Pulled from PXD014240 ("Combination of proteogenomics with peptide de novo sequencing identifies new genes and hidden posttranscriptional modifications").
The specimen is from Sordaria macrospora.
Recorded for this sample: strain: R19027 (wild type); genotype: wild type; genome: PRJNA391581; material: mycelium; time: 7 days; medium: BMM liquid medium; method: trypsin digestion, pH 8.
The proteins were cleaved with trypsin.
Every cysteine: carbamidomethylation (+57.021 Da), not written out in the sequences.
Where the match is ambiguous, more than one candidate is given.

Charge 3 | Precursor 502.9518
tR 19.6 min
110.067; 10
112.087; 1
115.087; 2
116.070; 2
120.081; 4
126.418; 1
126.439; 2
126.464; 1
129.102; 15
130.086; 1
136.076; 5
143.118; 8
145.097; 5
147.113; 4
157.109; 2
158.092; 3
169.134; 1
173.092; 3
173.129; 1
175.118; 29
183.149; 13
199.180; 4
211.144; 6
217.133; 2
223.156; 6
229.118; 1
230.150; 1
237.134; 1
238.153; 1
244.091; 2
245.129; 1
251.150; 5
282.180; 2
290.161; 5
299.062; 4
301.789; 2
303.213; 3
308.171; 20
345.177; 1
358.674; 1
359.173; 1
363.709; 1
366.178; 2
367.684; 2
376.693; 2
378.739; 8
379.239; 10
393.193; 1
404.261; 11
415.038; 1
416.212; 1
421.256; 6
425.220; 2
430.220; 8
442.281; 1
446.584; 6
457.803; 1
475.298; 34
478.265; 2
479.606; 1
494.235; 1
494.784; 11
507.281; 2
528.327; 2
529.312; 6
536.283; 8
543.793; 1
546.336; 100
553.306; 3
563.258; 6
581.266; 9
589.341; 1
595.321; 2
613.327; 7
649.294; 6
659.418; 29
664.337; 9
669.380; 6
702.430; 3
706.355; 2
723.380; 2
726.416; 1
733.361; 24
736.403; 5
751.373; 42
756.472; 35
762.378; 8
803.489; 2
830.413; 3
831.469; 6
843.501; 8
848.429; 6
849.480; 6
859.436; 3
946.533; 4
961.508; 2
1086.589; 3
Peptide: AVHIDQSPLAATKR
Reliability: secure
PTMs: none
Monoisotopic mass: 1505.8314 Da
Precursor mass error: +1.4 ppm
Bonds covered: 11 of 13
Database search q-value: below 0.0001
Species: Sordaria macrospora
Residues whose order the peaks leave open: A1-H3
Explained peaks: y5 (546.336), b7 (751.373), y7 (756.472), y4 (475.298), y1 (175.118), y6 (659.418), b7-H2O (733.361), b3 (308.171), int. PL-CO (183.149), y3 (404.261), b6 (664.337), y7^2 (378.739), a2 (143.118), b5 (536.283), y8 (843.501), b8 (848.429), b4 (421.256), int. HI-CO (223.156), y5-NH3 (529.312), int. PL (211.144), b3-H2O (290.161), int. AT-CO (145.097), int. HI (251.150), y2 (303.213), int. AT (173.092), b8-H2O (830.413), y10 (1086.589), y1-NH3 (158.092), int. HID (366.178), int. PLA (282.180), b9 (961.508), a7 (723.380), y5-H2O (528.327), int. DQ (244.091), y1-H2O (157.109), int. ID (229.118), int. HIDQ (494.235), y4^2 (238.153), int. VH (237.134), y10^2 (543.793), int. TK (230.150), immonium R-NH3 (112.087)